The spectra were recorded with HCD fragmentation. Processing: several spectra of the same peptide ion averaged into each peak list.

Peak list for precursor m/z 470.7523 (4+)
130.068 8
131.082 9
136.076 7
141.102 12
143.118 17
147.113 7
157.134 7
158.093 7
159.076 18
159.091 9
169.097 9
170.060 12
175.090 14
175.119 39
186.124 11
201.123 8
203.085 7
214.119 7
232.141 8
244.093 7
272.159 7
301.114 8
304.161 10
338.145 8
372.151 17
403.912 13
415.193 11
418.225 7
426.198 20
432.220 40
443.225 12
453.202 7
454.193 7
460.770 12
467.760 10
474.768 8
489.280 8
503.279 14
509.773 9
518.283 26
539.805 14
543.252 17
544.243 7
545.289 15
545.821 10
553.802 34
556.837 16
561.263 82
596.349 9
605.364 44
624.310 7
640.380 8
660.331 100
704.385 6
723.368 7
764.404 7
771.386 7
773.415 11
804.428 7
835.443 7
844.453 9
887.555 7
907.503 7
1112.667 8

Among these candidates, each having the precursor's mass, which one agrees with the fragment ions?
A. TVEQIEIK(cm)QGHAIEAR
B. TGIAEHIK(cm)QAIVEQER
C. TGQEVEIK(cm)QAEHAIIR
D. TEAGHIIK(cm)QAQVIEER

B, peptide TGIAEHIK(cm)QAIVEQER. Count of matched b and y ions: 2 for A, 9 for B, 2 for C and 4 for D.

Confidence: 99%
Assigned peaks: 131.082 = a2; 158.093 = y1-NH3; 159.076 = b2; 175.119 = y1; 272.159 = b3; 304.161 = y2; 338.145 = internal AEH; 415.193 = y3-NH3; 432.220 = y3; 509.773 = b9-H2O^2+; 543.252 = y4-H2O; 545.289 = b10-H2O^2+; 561.263 = y4; 660.331 = y5; 773.415 = y6; 844.453 = y7